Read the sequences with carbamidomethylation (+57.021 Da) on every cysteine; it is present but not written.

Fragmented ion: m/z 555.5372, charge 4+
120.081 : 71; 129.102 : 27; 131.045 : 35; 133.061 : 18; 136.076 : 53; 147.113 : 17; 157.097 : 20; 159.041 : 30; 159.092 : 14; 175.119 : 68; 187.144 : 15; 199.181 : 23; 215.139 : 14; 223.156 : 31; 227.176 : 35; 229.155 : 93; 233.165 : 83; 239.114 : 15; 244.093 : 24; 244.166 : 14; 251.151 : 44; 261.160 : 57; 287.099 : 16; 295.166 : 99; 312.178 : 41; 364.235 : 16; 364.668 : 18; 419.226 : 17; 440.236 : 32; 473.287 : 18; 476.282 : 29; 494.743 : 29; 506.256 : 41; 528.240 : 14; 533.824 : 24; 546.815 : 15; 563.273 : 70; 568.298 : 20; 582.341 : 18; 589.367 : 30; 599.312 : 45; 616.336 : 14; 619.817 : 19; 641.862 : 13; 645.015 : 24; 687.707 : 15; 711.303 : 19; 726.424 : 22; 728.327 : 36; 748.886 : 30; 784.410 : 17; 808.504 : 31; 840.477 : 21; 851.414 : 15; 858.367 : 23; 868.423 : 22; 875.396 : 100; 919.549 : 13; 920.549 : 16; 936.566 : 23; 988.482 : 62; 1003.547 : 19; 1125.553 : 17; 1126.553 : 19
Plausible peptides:
1. [Carbamyl]-DQLRPSQLLHLFCQQHR	99%
Modifications: carbamylation on the N-terminus
Elemental formula: C95H151N33O27S
Precursor mass error: +0.9 ppm
Intensity explained: 55%
Species: Homo sapiens
Observed mass: 2218.120 Da
Residues whose order the peaks leave open: L3-Q7
Interpreted peaks: 120.081: immonium F, 131.045: a1, 159.041: b1, 175.119: y1, 199.181: int LL-CO, 223.156: int LH-CO, 227.176: int LL, 233.165: int LF-CO, 251.151: int LH, 261.160: int LF, 287.099: b2, 312.178: y2, 364.235: int LLH, 364.668: y5²⁺, 440.236: y3, 494.743: y7²⁺, 563.273: y8²⁺, 568.298: y4, 616.336: b10²⁺, 619.817: y9²⁺, 645.015: y15³⁺, 687.707: y16³⁺, 711.303: y5-NH3, 728.327: y5, 858.367: y6-NH3, 868.423: b7, 875.396: y6, 988.482: y7, 1125.553: y8, 1126.553: y8+i

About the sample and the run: This sample is of Homo sapiens origin. Experimental condition: clinical group: histologically normal; time: adult; material: monocytes; extract: basic reversed-phase peptide fractionation; method: basic reversed-phase fractionation, LTQ Orbitrap Elite; fraction: 05. Proteolytic enzyme: trypsin. Method used for fragmentation: HCD.